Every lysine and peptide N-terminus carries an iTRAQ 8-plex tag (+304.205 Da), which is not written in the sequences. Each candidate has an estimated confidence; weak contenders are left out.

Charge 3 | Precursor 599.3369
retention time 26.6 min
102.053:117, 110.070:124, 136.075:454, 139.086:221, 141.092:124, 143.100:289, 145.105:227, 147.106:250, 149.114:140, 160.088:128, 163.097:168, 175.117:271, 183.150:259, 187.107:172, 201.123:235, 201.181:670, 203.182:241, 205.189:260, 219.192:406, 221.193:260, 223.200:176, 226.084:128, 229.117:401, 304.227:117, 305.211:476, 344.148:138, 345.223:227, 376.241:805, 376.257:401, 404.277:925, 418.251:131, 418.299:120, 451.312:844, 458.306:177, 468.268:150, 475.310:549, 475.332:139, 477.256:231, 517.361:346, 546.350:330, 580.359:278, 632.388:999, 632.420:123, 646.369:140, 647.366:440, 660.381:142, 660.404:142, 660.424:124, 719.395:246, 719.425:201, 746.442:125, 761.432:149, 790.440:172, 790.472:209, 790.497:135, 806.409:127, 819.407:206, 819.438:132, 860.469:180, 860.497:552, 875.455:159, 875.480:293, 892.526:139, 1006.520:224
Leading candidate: GDLGVEMPIEK - 99%
PTMs: only the fixed ones; Elemental formula: C65[13C]14H134N18[15N]2O24S; Species: Thermococcus eurythermalis
Peak annotations: 451.312 y1, 580.359 y2, 790.497 y4, 660.381 y9^2, 477.256 b2, 647.366 b4, 746.442 b5, 875.480 b6, 1006.520 b7, 305.211 cleaved tag

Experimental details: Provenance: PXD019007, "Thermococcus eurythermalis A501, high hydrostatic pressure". Biological source: Thermococcus eurythermalis. Experimental condition: strain: A501; material: cells; medium: Thermococcales rich medium; genome: CP008887-CP008888. Proteins were proteolysed with trypsin. The mass spectrometer was TripleTOF 5600.